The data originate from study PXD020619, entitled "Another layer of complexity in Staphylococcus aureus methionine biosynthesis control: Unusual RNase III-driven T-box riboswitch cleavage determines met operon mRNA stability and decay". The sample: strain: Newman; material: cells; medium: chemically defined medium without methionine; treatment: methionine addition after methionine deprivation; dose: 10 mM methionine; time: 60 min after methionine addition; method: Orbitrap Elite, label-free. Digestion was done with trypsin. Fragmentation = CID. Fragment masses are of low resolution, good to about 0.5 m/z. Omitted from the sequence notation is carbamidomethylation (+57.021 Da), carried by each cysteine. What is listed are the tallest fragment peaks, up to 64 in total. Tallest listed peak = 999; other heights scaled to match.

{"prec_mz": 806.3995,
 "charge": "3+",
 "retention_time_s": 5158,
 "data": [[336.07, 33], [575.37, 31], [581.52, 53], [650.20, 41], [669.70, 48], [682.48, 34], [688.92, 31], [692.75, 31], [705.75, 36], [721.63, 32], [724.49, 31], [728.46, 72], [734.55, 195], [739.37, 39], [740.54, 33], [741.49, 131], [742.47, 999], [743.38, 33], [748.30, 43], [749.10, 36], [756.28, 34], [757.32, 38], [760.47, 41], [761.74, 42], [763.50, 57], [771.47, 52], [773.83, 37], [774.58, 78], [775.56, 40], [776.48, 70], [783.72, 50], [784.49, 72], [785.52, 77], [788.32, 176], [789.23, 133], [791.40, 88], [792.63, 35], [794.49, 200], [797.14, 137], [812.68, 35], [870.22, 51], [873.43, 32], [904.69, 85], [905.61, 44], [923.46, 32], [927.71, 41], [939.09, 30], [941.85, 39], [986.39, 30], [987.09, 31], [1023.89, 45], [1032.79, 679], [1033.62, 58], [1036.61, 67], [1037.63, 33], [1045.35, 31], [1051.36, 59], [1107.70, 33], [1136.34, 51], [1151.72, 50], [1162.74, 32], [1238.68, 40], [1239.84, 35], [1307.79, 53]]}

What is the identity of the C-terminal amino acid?
K = lysine.

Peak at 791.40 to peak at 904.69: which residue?
Subtraction gives 113.29, which matches the residue mass of leucine or isoleucine (L/I) (113.08).

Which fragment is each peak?
y7 = 791.40, y8 +L = 904.69, y10++ +KE = 581.52, y12++ +SD = 682.48, y14++ +FI = 812.68, y15++ +D = 870.22, y16++ +D = 927.71, y18++ +PL = 1032.79, y19+++ +H = 734.55, b7 = 794.49, b7-H2O = 776.48, b8-H2O = 923.46, b9-H2O = 1036.61, y8 M+1 = 905.61, b9-H2O M+1 = 1037.63

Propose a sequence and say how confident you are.
ESHPLDDFISDKELSNTTIQK (high, 99%)

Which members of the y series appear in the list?
y7, y8, y10, y12, y14, y15, y16, y18 and y19.

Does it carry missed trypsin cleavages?
Yes; the enzyme missed 1, after K12.

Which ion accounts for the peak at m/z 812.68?
m/z 812.68 = y14++; the last 14 residues (FISDKELSNTTIQK), charge 2+.